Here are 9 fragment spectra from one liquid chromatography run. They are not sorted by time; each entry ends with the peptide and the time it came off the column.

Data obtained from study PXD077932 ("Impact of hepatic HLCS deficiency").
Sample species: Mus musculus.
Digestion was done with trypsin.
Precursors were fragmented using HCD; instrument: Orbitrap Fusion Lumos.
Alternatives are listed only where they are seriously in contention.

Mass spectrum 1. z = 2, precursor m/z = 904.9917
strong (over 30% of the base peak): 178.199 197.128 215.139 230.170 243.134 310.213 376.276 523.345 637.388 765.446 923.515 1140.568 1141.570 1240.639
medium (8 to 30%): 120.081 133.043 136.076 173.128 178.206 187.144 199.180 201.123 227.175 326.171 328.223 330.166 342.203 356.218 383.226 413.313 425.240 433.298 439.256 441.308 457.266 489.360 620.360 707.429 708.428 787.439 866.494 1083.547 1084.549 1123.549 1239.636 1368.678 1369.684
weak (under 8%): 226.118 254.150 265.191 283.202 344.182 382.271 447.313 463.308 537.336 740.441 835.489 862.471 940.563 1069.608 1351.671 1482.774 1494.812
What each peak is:
ion	m/z
y1 +K[+229.1629]	376.28
y2 +F	523.35
y3 +N	637.39
y4 +A	708.43
y5 +G	765.45
y6 +T	866.49
y7 +G	923.52
y8 +C[+57.0215]	1083.55
y9 +G	1140.57
y10 +V	1239.64
y11 +E	1368.68
b2 +LT	215.14
b3 +L	328.22
b4 +L	441.31
y3-NH3	620.36
y9-NH3	1123.55
b2-H2O	197.13
b3-H2O	310.21
a2	187.14
a4	413.31
internal LL-CO	199.18
internal LL	227.18
internal LE	243.13
internal LEV	342.20
internal LLE	356.22
internal TLLE	457.27
F immonium	120.08
C(cam) immonium	133.04
intact tag	230.17
y9 iso1	1141.57
Leading candidate: LTLLEVGC[+57.0215]GTGANFK[+229.1629] (99%)
Retention time: 62.5 min

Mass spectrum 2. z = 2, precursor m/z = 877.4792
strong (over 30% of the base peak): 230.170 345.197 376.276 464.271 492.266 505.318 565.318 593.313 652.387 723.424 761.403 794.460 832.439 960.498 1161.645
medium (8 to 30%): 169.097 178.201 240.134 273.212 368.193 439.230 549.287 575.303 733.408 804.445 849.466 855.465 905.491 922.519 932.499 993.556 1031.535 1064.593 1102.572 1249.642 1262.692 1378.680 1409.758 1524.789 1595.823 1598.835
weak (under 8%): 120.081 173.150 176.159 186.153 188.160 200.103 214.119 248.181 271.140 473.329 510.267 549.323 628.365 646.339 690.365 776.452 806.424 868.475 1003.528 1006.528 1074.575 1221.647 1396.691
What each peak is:
ion	m/z
y1 +K[+229.1629]	376.28
y2 +Q[+0.9840]	505.32
y3 +F	652.39
y4 +A	723.42
y5 +A	794.46
y6 +Q	922.52
y7 +A	993.56
y8 +A	1064.59
y9 +P	1161.65
y10 +T	1262.69
y11 +F	1409.76
b1 +[+229.1629]-D	345.20
b2 +F	492.27
b3 +T	593.31
b4 +P	690.37
b5 +A	761.40
b6 +A	832.44
b7 +Q	960.50
b8 +A	1031.54
b9 +A	1102.57
b10 +F	1249.64
b11 +Q[+0.9840]	1378.68
y6-NH3	905.49
b3-H2O	575.30
a2	464.27
a3	565.32
a5	733.41
a6	804.45
a7	932.50
a9	1074.58
a10	1221.65
prec-H2O^2	868.48
internal PA	169.10
internal AQ	200.10
internal PAA	240.13
internal AAQ	271.14
internal PAAQ	368.19
internal PAAQA	439.23
internal PAAQAA	510.27
F immonium	120.08
intact tag	230.17
Leading candidate: [+229.1629]-DFTPAAQAAFQ[+0.9840]K[+229.1629] (99%)
Retention time: 58.4 min

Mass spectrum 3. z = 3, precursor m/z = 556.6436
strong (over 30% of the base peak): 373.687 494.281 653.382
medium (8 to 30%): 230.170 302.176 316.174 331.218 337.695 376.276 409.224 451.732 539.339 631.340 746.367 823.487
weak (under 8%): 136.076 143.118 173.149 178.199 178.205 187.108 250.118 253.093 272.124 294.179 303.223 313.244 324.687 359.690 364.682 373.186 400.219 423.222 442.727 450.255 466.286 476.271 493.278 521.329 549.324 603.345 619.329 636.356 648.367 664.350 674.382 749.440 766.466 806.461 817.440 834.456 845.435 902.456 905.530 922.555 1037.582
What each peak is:
ion	m/z
y1 +K[+229.1629]	376.28
y2 +Y	539.34
y3 +N	653.38
y4 +L	766.47
y5 +G	823.49
y6 +V	922.56
y7 +D	1037.58
b1 +[+229.1629]-T	331.22
b2 +Y	494.28
b3 +H	631.34
b3^2	316.17
b4 +D	746.37
b4^2	373.69
b5 +V	845.44
b5^2	423.22
b6 +G	902.46
b6^2	451.73
y2-H2O	521.33
y3-NH3	636.36
y4-NH3	749.44
y5-NH3	806.46
y6-NH3	905.53
b2-H2O	476.27
b4-H2O^2	364.68
b6-H2O^2	442.73
a1	303.22
a2	466.29
a3	603.35
a5	817.44
prec^2	834.46
internal HD	253.09
internal DVG	272.12
Y immonium	136.08
intact tag	230.17
Leading candidate: [+229.1629]-TYHDVGLNYK[+229.1629] (99%)
Retention time: 44.4 min

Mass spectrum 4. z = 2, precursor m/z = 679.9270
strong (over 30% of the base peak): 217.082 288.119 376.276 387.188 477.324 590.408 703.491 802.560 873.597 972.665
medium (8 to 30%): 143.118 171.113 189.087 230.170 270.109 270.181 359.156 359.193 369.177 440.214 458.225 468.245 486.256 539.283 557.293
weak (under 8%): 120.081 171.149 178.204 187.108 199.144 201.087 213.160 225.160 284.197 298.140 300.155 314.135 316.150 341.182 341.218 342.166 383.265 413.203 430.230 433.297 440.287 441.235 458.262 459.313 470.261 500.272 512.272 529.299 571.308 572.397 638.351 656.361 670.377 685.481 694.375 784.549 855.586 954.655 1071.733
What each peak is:
ion	m/z
y1 +K[+229.1629]	376.28
y2 +T	477.32
y3 +L	590.41
y4 +L	703.49
y5 +V	802.56
y6 +A	873.60
y7 +V	972.67
y8 +V	1071.73
b2 +SE	217.08
b3 +A	288.12
b4 +V	387.19
b5 +V	486.26
b6 +A	557.29
b7 +V	656.36
y2-H2O	459.31
y3-H2O	572.40
y4-H2O	685.48
y5-H2O	784.55
y6-H2O	855.59
y7-H2O	954.66
b3-H2O	270.11
b4-H2O	369.18
b5-H2O	468.25
b6-H2O	539.28
b7-H2O	638.35
a2	189.09
a4	359.19
a5	458.26
a6	529.30
internal AV-CO	143.12
internal AV	171.11
internal VV-CO	171.15
internal VV	199.14
internal EA	201.09
internal VL	213.16
internal AVV	270.18
internal AVL	284.20
internal EAV	300.16
internal AVVA	341.22
internal VAVL	383.27
intact tag	230.17
Leading candidate: SEAVVAVLLTK[+229.1629] (99%)
Retention time: 64.4 min

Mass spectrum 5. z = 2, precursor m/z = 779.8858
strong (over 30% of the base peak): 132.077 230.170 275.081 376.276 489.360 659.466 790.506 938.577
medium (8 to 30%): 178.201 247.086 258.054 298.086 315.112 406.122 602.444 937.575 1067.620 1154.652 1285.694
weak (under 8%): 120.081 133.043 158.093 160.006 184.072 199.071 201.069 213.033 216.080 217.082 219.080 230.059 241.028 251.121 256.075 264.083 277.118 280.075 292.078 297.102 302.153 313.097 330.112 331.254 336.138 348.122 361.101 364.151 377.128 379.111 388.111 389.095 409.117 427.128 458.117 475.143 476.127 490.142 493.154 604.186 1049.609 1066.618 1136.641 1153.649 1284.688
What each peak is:
ion	m/z
y1 +K[+229.1629]	376.28
y2 +I	489.36
y3 +L	602.44
y4 +G	659.47
y5 +M	790.51
y6 +F	937.58
y7 +E	1066.62
y8 +S	1153.65
y9 +M	1284.69
b2 +NC[+57.0215]	275.08
b3 +M	406.12
b4 +S	493.15
b2-NH3	258.05
b3-H2O	388.11
b3-NH3	389.10
b4-H2O	475.14
b4-NH3	476.13
b5-H2O	604.19
a2	247.09
internal SE-H2O	199.07
internal MS-H2O	201.07
internal SE	217.08
internal MS	219.08
internal C[+57.0215]M-CO	264.08
internal EF	277.12
internal C[+57.0215]M	292.08
internal MGL	302.15
internal MSE-H2O	330.11
internal FMG	336.14
internal MSE	348.12
internal C[+57.0215]MS-H2O	361.10
internal SEF	364.15
internal C[+57.0215]MS	379.11
F immonium	120.08
C(cam) immonium	133.04
intact tag	230.17
Leading candidate: NC[+57.0215]MSEFMGLIK[+229.1629] (99%)
Retention time: 68.7 min

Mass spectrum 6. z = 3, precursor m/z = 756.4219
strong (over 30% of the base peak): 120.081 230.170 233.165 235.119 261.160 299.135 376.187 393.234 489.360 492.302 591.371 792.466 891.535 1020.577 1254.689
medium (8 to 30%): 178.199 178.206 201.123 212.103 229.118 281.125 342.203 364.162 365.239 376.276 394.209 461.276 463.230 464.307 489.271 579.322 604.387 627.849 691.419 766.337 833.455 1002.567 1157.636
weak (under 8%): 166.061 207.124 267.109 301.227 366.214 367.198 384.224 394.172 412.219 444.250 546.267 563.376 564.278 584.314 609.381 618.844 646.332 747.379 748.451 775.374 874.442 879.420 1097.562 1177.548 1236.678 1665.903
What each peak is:
ion	m/z
y1 +K[+229.1629]	376.28
y2 +I	489.36
y3 +D	604.39
y4 +S	691.42
y5 +T	792.47
y6 +V	891.54
y7 +E	1020.58
y8 +H	1157.64
y8^2	579.32
y9 +P	1254.69
y9^2	627.85
y13	1665.90
y13^2	833.46
b2 +FI	261.16
b3 +D	376.19
b4 +L	489.27
y7-H2O	1002.57
y9-H2O	1236.68
y9-H2O^2	618.84
a2	233.17
a4	461.28
internal SL	201.12
internal PH-CO	207.12
internal PN	212.10
internal ID	229.12
internal PH	235.12
internal HE	267.11
internal PNS-H2O	281.13
internal PNS	299.14
internal IDL	342.20
internal PHE	364.16
internal IPNS	412.22
internal PHEV	463.23
internal PHEVT	564.28
internal PNSLPH	646.33
F immonium	120.08
intact tag	230.17
Leading candidate: FIDLIPNSLPHEVTSDIK[+229.1629] (99%)
Retention time: 66.0 min

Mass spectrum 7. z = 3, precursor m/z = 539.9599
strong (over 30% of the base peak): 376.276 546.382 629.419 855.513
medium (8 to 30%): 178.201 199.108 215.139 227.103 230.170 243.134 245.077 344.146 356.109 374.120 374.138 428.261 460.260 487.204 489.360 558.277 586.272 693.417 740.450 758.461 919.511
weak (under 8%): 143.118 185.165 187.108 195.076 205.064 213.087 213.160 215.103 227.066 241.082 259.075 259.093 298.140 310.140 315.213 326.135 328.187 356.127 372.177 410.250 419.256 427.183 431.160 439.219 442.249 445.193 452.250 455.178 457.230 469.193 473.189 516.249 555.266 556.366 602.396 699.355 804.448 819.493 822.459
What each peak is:
ion	m/z
y1 +K[+229.1629]	376.28
y2 +I	489.36
y3 +G	546.38
y4 +M[+15.9949]	693.42
y5 +E	822.46
y6 +P	919.51
y6^2	460.26
b2 +LE	243.13
b3 +E	372.18
b4 +D	487.20
b5 +V	586.27
b6 +L	699.36
y4-CH4SO	629.42
y5-CH4SO	758.46
y5-H2O	804.45
y6-CH4SO	855.51
y6-CH4SO^2	428.26
b4-H2O	469.19
a2	215.14
a5	558.28
internal VL-CO	185.17
internal DV-CO	187.11
internal PE-CO	199.11
internal M[+15.9949]G	205.06
internal VL	213.16
internal DV	215.10
internal ED-H2O	227.07
internal PE	227.10
internal EE-H2O	241.08
internal ED	245.08
internal EE	259.09
internal EDV-H2O	326.14
internal DVL	328.19
internal EDV	344.15
internal EED-H2O	356.11
internal PEM[+15.9949]-H2O	356.13
internal EED	374.12
internal PEM[+15.9949]	374.14
internal PEM[+15.9949]G	431.16
internal EDVL	457.23
internal EEDV	473.19
intact tag	230.17
Leading candidate: LEEDVLPEM[+15.9949]GIK[+229.1629] (99%)
Retention time: 53.4 min

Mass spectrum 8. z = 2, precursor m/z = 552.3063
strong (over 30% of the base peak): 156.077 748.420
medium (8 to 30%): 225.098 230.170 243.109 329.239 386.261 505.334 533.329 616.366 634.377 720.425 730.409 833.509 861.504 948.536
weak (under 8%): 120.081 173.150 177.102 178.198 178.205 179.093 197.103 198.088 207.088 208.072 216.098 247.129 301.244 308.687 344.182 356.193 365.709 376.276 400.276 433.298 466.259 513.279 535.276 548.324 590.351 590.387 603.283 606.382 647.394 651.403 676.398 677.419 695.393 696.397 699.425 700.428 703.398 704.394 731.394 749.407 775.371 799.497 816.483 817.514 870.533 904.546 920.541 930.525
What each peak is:
ion	m/z
y1 +H	156.08
y2 +S	243.11
y3 +I	356.19
y7	775.37
b1 +[+229.1629]-V	329.24
b2 +G	386.26
b3 +F	533.33
b4 +T	634.38
b5 +N	748.42
b6 +I	861.50
b7 +S	948.54
y2-H2O	225.10
b4-H2O	616.37
b5-H2O	730.41
b5-NH3	731.39
b7-H2O	930.53
a1	301.24
a3	505.33
a4	606.38
a5	720.43
a6	833.51
a7	920.54
internal TN-H2O	198.09
internal TN	216.10
F immonium	120.08
intact tag	230.17
Leading candidate: [+229.1629]-VGFTNISH (99%)
Retention time: 45.5 min

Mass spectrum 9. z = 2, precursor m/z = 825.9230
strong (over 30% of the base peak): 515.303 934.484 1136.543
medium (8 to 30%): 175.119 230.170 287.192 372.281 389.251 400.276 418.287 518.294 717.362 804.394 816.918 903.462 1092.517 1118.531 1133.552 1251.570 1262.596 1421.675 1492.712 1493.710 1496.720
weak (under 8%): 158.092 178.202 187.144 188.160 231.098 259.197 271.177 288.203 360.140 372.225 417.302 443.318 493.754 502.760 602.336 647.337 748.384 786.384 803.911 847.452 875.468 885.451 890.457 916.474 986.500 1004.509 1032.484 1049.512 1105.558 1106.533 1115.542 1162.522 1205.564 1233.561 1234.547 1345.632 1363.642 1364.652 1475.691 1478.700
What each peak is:
ion	m/z
y1 +R	175.12
y2 +L	288.20
y3 +T	389.25
y4 +E	518.29
y5 +E	647.34
y6 +T	748.38
y7 +V	847.45
y8 +S	934.48
y9 +D	1049.51
y10 +S	1136.54
y11 +N[+0.9840]	1251.57
y12 +L	1364.65
b1 +[+229.1629]-G	287.19
b2 +L	400.28
b3 +N[+0.9840]	515.30
b4 +S	602.34
b5 +D	717.36
b6 +S	804.39
b7 +V	903.46
b8 +T	1004.51
b9 +E	1133.55
b10 +E	1262.60
b11 +T	1363.64
y1-NH3	158.09
y2-NH3	271.18
y3-NH3	372.23
y8-H2O	916.47
y9-NH3	1032.48
y10-H2O	1118.53
y11-H2O	1233.56
y11-NH3	1234.55
b6-H2O	786.38
b7-H2O	885.45
b8-H2O	986.50
b9-H2O	1115.54
b11-H2O	1345.63
a1	259.20
a2	372.28
a7	875.47
a9	1105.56
prec-H2O^2	816.92
internal TE	231.10
internal TEE	360.14
intact tag	230.17
Leading candidate: [+229.1629]-GLN[+0.9840]SDSVTEETLR (99%)
Retention time: 49.9 min